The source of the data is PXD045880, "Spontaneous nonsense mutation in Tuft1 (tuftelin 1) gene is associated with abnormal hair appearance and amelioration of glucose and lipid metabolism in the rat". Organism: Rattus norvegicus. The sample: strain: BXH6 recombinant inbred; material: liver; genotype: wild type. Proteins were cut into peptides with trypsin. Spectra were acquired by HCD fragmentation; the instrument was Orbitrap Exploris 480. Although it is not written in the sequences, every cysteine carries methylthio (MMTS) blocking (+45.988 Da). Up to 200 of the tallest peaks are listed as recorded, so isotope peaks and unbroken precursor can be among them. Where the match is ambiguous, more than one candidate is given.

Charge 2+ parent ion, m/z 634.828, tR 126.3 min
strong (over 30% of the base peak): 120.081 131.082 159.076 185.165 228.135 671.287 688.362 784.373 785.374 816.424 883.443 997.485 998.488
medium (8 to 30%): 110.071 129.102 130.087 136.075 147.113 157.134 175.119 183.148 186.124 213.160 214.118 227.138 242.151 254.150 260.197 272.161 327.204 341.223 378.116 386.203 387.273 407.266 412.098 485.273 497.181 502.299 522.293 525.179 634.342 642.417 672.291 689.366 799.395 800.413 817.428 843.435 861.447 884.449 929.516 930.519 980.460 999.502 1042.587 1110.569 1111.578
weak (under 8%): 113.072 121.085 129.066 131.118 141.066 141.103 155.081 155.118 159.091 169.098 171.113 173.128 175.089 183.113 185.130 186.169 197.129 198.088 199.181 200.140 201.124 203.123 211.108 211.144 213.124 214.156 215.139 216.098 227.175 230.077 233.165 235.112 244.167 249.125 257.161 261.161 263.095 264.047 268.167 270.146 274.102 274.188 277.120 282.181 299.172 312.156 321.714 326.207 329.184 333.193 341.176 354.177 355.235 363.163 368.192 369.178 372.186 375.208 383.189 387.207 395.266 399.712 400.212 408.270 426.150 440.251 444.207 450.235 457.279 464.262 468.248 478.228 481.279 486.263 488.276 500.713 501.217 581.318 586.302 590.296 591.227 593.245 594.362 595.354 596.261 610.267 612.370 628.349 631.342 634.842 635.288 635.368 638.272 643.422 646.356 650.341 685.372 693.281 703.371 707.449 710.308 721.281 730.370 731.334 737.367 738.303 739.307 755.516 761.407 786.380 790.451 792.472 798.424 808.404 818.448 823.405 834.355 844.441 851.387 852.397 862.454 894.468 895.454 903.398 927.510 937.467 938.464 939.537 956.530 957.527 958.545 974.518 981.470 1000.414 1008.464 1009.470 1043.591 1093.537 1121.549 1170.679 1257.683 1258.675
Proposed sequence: SAINVLCDFLK
Reliability: 0.99
Modifications: only the fixed ones; Formula: C56H93N13O16S2; Theoretical neutral mass: 1267.6305 Da; Matched intensity: 52%; Cleavages seen: 9 of 10
Peak labels: {"784.373": "y6+", "997.485": "y8+", "131.082": "a2+", "159.076": "b2+", "998.488": "y8+ M+1", "671.287": "y5+", "120.081": "imm. F", "228.135": "int IN", "883.443": "y7+", "785.374": "y6+ M+1", "185.165": "int VL-CO", "147.113": "y1+", "272.161": "b3+", "884.449": "y7+ M+1", "386.203": "b4+", "1110.569": "y9+", "407.266": "y3+", "213.160": "int VL", "672.291": "y5+ M+1", "980.460": "y8-NH3+", "254.150": "b3-H2O+", "327.204": "int INV", "186.124": "int NV-CO", "129.102": "y1-H2O+", "214.118": "int NV", "485.273": "b5+", "130.087": "y1-NH3+", "157.134": "int AI-CO", "1111.578": "y9+ M+1", "378.116": "int LCD", "522.293": "y4+", "260.197": "y2+", "412.098": "int CDF", "468.248": "b5-NH3+", "200.140": "int IN-CO", "369.178": "b4-NH3+", "786.380": "y6+ M+2", "457.279": "a5+", "261.161": "int FL", "233.165": "int FL-CO", "981.470": "y8-NH3+ M+1", "299.172": "int AIN", "368.192": "b4-H2O+", "387.207": "b4+ M+1", "186.169": "int VL-CO M+1", "1093.537": "y9-NH3+", "121.085": "imm. F M+1", "185.130": "int AI", "141.066": "b2-H2O+", "408.270": "y3+ M+1", "244.167": "a3+"}
Another precursor seems to contribute: GTLGGLFSQILQGEDIVR, charge 3, m/z 635.02; its peaks: y1+ 175.119, y2+ 274.188, b4+ 329.184, y3+ 387.273, y4+ 502.299, y5+ 631.342, b7+ 646.356, y6+ 688.362, y7+ 816.424, b9+ 861.447, y9+ 1042.587, y11+ 1257.683